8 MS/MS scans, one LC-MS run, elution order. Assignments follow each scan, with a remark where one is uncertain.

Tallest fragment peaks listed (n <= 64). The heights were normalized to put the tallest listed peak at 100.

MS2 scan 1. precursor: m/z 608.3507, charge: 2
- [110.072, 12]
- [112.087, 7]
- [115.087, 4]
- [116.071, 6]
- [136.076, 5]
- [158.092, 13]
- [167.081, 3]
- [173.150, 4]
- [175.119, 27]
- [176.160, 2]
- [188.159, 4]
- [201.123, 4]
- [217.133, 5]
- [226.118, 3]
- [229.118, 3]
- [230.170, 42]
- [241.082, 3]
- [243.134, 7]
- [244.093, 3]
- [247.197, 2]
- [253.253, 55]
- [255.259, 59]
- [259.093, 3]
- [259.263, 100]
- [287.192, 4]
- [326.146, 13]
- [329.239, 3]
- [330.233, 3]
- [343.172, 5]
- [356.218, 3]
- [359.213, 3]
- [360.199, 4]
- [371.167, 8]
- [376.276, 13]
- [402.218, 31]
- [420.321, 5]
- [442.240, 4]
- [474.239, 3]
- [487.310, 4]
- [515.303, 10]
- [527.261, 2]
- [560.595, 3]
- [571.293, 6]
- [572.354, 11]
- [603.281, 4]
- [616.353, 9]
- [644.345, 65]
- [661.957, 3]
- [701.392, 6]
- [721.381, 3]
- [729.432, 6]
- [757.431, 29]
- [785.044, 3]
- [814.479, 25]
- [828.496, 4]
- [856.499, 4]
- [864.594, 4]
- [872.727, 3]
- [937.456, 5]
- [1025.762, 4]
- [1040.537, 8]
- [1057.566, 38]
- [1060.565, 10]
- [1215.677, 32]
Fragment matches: {"112.09": "immonium R-NH3", "158.09": "y1-NH3", "175.12": "y1", "230.17": "intact tag", "287.19": "b1", "343.17": "y3-NH3", "356.22": "internal LEL", "360.20": "y3", "402.22": "b2", "442.24": "y4-NH3", "487.31": "a3", "515.30": "b3", "572.35": "y5", "616.35": "a4", "644.35": "b4", "701.39": "y6", "729.43": "a5", "757.43": "b5", "814.48": "y7", "856.50": "b6"}
Assignment: [TMT6plex]-GDLELVGQR
P(correct): 75%
Runners-up: anything else, probability 25%

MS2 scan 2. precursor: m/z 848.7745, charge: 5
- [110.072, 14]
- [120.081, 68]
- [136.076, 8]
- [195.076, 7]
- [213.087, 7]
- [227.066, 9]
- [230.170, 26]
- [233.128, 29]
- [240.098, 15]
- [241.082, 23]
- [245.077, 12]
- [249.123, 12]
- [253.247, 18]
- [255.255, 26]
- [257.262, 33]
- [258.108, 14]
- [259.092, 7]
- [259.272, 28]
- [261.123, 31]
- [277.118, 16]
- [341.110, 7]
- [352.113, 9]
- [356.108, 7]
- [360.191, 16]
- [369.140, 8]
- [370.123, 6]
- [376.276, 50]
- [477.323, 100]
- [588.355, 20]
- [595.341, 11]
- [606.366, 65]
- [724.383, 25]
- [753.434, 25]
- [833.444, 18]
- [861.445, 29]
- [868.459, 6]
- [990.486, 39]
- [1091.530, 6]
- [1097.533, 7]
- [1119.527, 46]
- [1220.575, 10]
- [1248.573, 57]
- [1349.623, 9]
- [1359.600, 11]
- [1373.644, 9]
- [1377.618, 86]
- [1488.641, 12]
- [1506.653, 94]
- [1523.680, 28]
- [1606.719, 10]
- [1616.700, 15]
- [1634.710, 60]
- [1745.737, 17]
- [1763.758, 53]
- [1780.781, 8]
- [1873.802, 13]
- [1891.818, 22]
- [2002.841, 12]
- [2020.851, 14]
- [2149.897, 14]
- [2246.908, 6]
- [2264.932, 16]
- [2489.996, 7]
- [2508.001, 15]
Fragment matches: {"110.07": "immonium H", "120.08": "immonium F", "136.08": "immonium Y", "227.07": "internal ED-H2O", "230.17": "intact tag", "233.13": "internal PY-CO", "240.10": "internal EQ-H2O", "241.08": "internal EE-H2O", "245.08": "internal ED", "249.12": "internal FE-CO", "258.11": "internal EQ", "259.09": "internal EE", "261.12": "internal PY", "277.12": "internal FE", "360.19": "internal PYV", "376.28": "y1", "477.32": "y2", "588.36": "y3-H2O", "595.34": "b2", "606.37": "y3", "724.38": "b3", "753.43": "y4", "833.44": "a4", "861.45": "b4", "868.46": "y5", "990.49": "b5", "1091.53": "a6", "1097.53": "y7", "1119.53": "b6", "1220.58": "a7", "1248.57": "b7", "1349.62": "a8", "1359.60": "b8-H2O", "1373.64": "y9", "1377.62": "b8", "1488.64": "b9-H2O", "1506.65": "b9", "1606.72": "a10", "1616.70": "b10-H2O", "1634.71": "b10", "1745.74": "b11-H2O", "1763.76": "b11", "1873.80": "b12-H2O", "1891.82": "b12", "2002.84": "b13-H2O", "2020.85": "b13", "2149.90": "b14", "2246.91": "b15-H2O", "2264.93": "b15", "2490.00": "b17-H2O", "2508.00": "b17"}
Assignment: [TMT6plex]-HK[Succinyl]EHEEEEEQEQEEDENPYVFEDNDFETK[TMT6plex]
P(correct): 85%
Runners-up: anything else, probability 15%
Formula: C175[13C]8H261N41[15N]2O73
Explained intensity: 87%
Order not fixed by the main ion series: H1-K2, E16-N17, P18-V20, F21-E22, D23-N24

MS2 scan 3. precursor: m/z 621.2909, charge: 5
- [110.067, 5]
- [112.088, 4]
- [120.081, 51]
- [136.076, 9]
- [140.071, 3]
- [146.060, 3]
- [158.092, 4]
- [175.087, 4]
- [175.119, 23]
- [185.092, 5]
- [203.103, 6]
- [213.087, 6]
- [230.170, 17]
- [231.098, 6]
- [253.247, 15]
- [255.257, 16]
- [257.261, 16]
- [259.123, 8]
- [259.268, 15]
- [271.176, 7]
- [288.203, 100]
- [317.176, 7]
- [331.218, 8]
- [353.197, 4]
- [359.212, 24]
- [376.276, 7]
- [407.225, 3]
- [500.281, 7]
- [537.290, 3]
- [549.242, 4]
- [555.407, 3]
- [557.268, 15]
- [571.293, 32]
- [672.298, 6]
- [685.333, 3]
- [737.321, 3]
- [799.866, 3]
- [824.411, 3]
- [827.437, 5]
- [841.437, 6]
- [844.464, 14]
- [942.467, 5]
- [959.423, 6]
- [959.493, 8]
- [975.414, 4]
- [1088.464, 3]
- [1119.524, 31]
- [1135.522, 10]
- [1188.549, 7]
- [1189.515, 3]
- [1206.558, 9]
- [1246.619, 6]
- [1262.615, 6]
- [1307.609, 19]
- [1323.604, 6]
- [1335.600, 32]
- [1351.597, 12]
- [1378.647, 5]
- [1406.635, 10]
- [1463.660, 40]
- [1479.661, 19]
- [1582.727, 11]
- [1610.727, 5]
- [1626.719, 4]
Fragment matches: {"112.09": "immonium R-NH3", "120.08": "immonium F", "136.08": "immonium Y", "158.09": "y1-NH3", "175.12": "y1", "185.09": "internal PD-CO", "203.10": "internal TE-CO", "213.09": "internal PD", "230.17": "intact tag", "231.10": "internal TE", "271.18": "y2-NH3", "288.20": "y2", "331.22": "a1", "359.21": "b1", "500.28": "y4", "549.24": "internal DNRY", "571.29": "b3", "685.33": "b4", "824.41": "b5-NH3", "827.44": "y7-NH3", "841.44": "b5", "844.46": "y7", "942.47": "y8-NH3", "959.49": "y8", "1119.52": "b7", "1188.55": "b8-H2O", "1206.56": "b8", "1262.62": "y10", "1307.61": "a9", "1335.60": "b9", "1378.65": "a10", "1406.64": "b10", "1463.66": "b11", "1582.73": "a12", "1610.73": "b12"}
Assignment: [TMT6plex]-EPDNRYDSEAGFTETW[Oxidation]DSTRPDLR
P(correct): 65%
Runners-up: anything else, probability 35%

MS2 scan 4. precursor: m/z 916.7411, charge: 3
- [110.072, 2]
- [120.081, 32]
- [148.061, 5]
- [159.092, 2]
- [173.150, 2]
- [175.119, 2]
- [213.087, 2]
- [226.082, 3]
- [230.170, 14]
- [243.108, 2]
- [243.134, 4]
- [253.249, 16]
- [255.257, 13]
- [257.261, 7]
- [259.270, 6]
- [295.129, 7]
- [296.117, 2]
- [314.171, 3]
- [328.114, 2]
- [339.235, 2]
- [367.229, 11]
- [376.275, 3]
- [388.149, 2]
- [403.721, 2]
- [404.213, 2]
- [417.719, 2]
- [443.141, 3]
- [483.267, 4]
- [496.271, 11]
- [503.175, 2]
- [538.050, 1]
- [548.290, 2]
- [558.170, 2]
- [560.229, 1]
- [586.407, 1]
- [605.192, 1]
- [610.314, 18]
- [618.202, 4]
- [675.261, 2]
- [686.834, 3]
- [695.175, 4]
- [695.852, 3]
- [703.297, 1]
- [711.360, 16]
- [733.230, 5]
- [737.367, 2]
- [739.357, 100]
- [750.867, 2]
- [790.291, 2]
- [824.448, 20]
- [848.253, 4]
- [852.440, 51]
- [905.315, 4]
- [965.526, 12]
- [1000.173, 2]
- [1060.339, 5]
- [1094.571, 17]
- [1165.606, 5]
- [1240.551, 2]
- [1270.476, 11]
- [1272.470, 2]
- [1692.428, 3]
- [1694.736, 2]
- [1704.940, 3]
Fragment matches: {"110.07": "immonium H", "120.08": "immonium F", "148.06": "y1", "213.09": "internal PD", "230.17": "intact tag", "243.11": "internal NQ", "243.13": "internal EI", "295.13": "y2", "314.17": "internal LEA", "328.11": "internal PDD", "339.24": "a1", "367.23": "b1", "417.72": "b5-H2O 2+", "443.14": "internal PDDD", "483.27": "b6 2+", "496.27": "b2", "503.18": "y4", "558.17": "internal PDDDD", "610.31": "b3", "618.20": "y5", "695.18": "internal PDDDDD[Cation:Na]", "711.36": "a4", "733.23": "y6", "739.36": "b4", "824.45": "a5", "848.25": "y7", "852.44": "b5", "965.53": "b6", "1060.34": "y9", "1094.57": "b7", "1165.61": "b8", "1270.48": "y11"}
Assignment: [TMT6plex]-HENEILEAANQPLPDDDDDAFE with a sodium ion in place of a proton (+21.982 Da); the site is not settled
P(correct): 45%
Runners-up: [TMT6plex]-HENEIIEAANQPLPDDDDDAFE and a sodium ion in place of a proton (+21.982 Da), position not fixed by the fragments, probability 45%

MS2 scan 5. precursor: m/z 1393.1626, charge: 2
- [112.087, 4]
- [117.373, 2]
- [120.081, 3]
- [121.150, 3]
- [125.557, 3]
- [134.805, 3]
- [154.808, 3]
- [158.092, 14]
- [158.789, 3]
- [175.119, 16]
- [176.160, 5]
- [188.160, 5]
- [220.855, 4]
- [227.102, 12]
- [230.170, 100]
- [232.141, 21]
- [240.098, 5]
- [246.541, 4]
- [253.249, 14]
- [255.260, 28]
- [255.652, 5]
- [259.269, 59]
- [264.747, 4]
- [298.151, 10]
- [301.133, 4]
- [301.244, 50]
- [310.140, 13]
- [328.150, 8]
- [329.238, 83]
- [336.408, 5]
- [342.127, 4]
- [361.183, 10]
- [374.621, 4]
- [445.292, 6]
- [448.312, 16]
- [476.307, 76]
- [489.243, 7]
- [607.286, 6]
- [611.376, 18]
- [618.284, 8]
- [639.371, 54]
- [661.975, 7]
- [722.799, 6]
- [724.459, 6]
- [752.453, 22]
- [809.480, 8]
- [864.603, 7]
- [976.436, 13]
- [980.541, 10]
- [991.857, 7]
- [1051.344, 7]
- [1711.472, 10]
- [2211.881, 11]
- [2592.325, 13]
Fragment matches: {"112.09": "immonium R-NH3", "120.08": "immonium F", "158.09": "y1-NH3", "175.12": "y1", "227.10": "internal PE", "230.17": "intact tag", "232.14": "y2", "301.24": "a1", "310.14": "internal PET-H2O", "328.15": "internal PET", "329.24": "b1", "361.18": "y3", "448.31": "a2", "476.31": "b2", "489.24": "y4", "611.38": "a3", "618.28": "y5", "639.37": "b3", "724.46": "a4", "752.45": "b4", "809.48": "b5", "976.44": "y8", "980.54": "b7"}
Assignment: [TMT6plex]-VFYLGGNPETEFPETQEEQQ[Deamidated]GR
P(correct): 98%
Formula: C120[13C]4H182N29[15N]O43
Explained intensity: 69%
Order not fixed by the main ion series: G6-N7, P8-E14, T15-E17

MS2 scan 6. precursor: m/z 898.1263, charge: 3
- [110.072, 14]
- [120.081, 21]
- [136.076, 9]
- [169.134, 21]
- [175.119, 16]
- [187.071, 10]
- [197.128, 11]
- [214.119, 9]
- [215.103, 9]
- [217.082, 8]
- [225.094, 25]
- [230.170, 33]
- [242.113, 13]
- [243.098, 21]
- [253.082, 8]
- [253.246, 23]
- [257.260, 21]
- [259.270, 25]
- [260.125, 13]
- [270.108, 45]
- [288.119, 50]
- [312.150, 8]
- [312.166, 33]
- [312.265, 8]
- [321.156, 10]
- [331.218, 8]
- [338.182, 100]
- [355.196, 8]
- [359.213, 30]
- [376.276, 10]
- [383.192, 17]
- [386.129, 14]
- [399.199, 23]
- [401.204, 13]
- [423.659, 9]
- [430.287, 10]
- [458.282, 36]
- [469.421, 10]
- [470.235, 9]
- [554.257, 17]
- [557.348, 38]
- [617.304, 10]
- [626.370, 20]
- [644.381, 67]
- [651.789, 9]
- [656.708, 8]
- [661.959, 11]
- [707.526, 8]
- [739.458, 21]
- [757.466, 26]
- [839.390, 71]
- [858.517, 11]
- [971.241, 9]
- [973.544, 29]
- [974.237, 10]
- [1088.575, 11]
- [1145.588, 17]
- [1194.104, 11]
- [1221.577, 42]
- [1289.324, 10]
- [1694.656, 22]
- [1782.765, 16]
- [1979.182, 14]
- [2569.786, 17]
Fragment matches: {"136.08": "immonium Y", "169.13": "internal PV-CO", "175.12": "y1", "187.07": "internal AN[Deamidated]", "197.13": "internal PV", "214.12": "internal VN", "217.08": "internal TD", "230.17": "intact tag", "321.16": "y2-NH3", "331.22": "a1", "338.18": "y2", "359.21": "b1", "383.19": "internal PVAN[Deamidated]", "430.29": "a2", "458.28": "b2", "554.26": "y4", "557.35": "b3", "626.37": "b4-H2O", "644.38": "b4", "739.46": "b5-H2O", "757.47": "b5", "839.39": "y7", "858.52": "b6", "973.54": "b7", "1221.58": "y11"}
Assignment: [TMT6plex]-EVVSITDNGVNIPVAN[Deamidated]GIDTDYR via the M+1 peak
P(correct): 50%
Runners-up: [TMT6plex]-EVVSITDN[Deamidated]GVNIPVANGIDTDYR via the M+1 peak, probability 35%

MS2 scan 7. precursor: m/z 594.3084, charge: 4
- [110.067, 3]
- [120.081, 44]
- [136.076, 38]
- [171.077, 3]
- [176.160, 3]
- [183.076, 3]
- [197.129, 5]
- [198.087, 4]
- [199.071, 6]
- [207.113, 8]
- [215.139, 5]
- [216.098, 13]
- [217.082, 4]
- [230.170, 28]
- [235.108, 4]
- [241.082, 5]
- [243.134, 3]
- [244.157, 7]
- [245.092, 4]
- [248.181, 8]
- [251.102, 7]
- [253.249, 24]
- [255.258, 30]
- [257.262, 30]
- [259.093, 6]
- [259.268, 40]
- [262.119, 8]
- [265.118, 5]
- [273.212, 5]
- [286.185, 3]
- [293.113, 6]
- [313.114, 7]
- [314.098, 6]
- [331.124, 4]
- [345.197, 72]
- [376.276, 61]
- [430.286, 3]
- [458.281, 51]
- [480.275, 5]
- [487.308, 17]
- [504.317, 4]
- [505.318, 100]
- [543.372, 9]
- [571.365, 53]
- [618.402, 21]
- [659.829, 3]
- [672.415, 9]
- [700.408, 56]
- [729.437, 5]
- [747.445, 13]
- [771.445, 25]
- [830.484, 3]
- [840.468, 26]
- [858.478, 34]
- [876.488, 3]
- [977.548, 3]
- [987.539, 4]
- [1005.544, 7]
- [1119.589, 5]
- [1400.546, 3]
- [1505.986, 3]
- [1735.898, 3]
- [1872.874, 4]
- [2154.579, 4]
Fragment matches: {"120.08": "immonium F", "136.08": "immonium Y", "198.09": "internal NT-H2O", "199.07": "internal TD-H2O", "207.11": "internal SF-CO", "215.14": "internal LE-CO", "216.10": "internal NT", "217.08": "internal TD", "230.17": "intact tag", "235.11": "internal SF", "241.08": "internal EE-H2O", "243.13": "internal LE", "244.16": "y2-H2O 2+", "259.09": "internal EE", "262.12": "internal FN", "265.12": "internal YE-CO", "293.11": "internal YE", "313.11": "internal NTD-H2O", "331.12": "internal NTD", "345.20": "b1", "376.28": "y1", "430.29": "a2", "458.28": "b2", "487.31": "y2-H2O", "505.32": "y2", "543.37": "a3", "571.37": "b3", "618.40": "y3", "672.42": "a4", "700.41": "b4", "729.44": "y4-H2O", "747.45": "y4", "771.45": "b5", "830.48": "a6", "840.47": "b6-H2O", "858.48": "b6", "876.49": "y5", "977.55": "a7", "987.54": "b7-H2O", "1005.54": "b7", "1119.59": "b8"}
Assignment: [TMT6plex]-N[Deamidated]ILEASFNTDYEEIEK[TMT6plex]
P(correct): 99%
Formula: C100[13C]8H166N20[15N]2O37
Explained intensity: 80%
Order not fixed by the main ion series: T9-Y11

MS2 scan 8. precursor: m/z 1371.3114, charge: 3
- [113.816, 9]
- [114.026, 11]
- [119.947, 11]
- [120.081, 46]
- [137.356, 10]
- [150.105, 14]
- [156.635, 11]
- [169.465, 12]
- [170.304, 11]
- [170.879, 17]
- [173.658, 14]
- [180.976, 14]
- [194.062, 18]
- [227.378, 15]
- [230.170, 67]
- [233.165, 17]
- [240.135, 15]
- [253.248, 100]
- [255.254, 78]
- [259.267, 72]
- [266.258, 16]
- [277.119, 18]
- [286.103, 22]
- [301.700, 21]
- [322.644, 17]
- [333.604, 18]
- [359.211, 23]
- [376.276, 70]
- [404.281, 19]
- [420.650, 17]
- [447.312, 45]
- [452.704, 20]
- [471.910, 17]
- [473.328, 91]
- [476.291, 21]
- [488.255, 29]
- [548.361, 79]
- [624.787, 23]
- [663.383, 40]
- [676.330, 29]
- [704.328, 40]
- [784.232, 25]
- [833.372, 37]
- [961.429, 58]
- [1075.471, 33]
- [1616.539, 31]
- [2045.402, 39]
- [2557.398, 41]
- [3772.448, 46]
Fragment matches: {"120.08": "immonium F", "230.17": "intact tag", "359.21": "b1", "376.28": "y1", "447.31": "y2", "488.26": "b2", "548.36": "y3", "663.38": "y4", "676.33": "a4", "704.33": "b4", "833.37": "b5", "961.43": "b6", "1075.47": "b7"}
Assignment: [TMT6plex]-EESEEQNEGNSVLSGFSSEFLAQTFNTEEDTAK[TMT6plex]
P(correct): 90%
Formula: C169[13C]8H269N41[15N]2O69
Explained intensity: 39%
Termini: one end was not made by the enzyme
Order not fixed by the main ion series: S3-E4, E8-E29

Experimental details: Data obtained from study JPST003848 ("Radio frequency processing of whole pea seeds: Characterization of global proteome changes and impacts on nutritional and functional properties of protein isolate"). The sample was taken from Lathyrus oleraceus subsp. oleraceus. Sample details: material: seed protein isolate. Peptides were produced with trypsin as the protease. Acquired on Q Exactive.